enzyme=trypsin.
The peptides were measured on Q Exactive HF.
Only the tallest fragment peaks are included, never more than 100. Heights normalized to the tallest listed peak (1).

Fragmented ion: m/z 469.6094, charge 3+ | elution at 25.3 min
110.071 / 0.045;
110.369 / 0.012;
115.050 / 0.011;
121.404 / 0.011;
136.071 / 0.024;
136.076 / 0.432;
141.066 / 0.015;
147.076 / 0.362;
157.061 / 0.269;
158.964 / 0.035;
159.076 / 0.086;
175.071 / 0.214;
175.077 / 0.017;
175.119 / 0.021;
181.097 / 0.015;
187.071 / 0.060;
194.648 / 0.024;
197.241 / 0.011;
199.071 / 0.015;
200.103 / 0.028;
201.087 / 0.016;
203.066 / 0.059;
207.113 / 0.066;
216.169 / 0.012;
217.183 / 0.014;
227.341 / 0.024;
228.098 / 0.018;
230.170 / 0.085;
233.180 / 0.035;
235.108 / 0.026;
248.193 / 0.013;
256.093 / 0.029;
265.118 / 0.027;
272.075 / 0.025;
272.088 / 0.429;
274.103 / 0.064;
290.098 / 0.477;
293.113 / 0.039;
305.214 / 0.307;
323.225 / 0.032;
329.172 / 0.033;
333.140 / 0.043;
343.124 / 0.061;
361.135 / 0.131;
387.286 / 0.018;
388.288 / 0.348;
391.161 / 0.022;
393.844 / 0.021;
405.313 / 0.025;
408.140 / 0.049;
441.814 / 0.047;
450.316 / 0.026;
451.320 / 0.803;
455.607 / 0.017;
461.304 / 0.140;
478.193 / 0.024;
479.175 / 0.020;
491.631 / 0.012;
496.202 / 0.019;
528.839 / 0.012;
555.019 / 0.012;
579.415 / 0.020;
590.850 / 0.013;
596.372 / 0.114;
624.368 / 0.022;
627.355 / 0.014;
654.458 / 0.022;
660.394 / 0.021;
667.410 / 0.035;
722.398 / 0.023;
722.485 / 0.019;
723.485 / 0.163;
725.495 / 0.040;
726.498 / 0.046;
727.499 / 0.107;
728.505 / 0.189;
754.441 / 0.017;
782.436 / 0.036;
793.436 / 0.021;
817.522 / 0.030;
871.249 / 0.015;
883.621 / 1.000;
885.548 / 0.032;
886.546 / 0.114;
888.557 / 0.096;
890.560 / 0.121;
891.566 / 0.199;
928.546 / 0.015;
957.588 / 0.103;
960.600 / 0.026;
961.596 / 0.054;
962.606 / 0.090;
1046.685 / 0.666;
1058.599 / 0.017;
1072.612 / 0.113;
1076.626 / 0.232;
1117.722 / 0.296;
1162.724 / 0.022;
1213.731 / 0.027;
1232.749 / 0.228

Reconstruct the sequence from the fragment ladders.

Given a precursor m/z of 469.6094 and a charge of 3+, the neutral mass equals 1405.806 Da.

y ions, from the C-terminus, starting at water plus a proton (19.018):
y1 451.320: +432.302 = K(+304.21)
y2 883.621: +432.301 = K(+304.21)
y3 1046.685: +163.064 = Y
y4 1117.722: +71.037 = A
y5 1232.749: +115.027 = D
From the last y ion up to MH+: 174.06 = a mass that would fit S + S

b series, read from the N-terminus, starting from a proton (1.007):
b2 175.071: +174.064 = a mass that would fit S + S
b3 290.098: +115.027 = D
b4 361.135: +71.037 = A
Beyond the last b ion, up to the whole peptide (MH+, less water): 1027.67 = a gap (residues unknown)

Partial sequence: {174.064}DAYK[TMTpro]K[TMTpro].

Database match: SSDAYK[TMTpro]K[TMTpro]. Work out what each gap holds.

- SS: calculated 174.064, observed 174.064
Peptide mass: 1405.806 Da (calculated).

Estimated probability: 98%
Explained peaks: y1 +K[TMTpro] = 451.320, y2 +K[TMTpro] = 883.621, y3 +Y = 1046.685, y4 +A = 1117.722, y5 +D = 1232.749, y6 2+ +S = 660.394, b2 +SS = 175.071, b3 +D = 290.098, b4 +A = 361.135, b2-H2O = 157.061, b3-H2O = 272.088, b4-H2O = 343.124, a2 = 147.076, a4 = 333.140, internal DA-CO = 159.076, internal DA = 187.071, internal SD = 203.066, internal AY-CO = 207.113, internal AY = 235.108, internal SDA-H2O = 256.093, internal SDA = 274.103, internal YK[TMTpro] = 596.372, internal AYK[TMTpro] = 667.410, internal DAYK[TMTpro] = 782.436, immonium Y = 136.076, intact tag = 305.214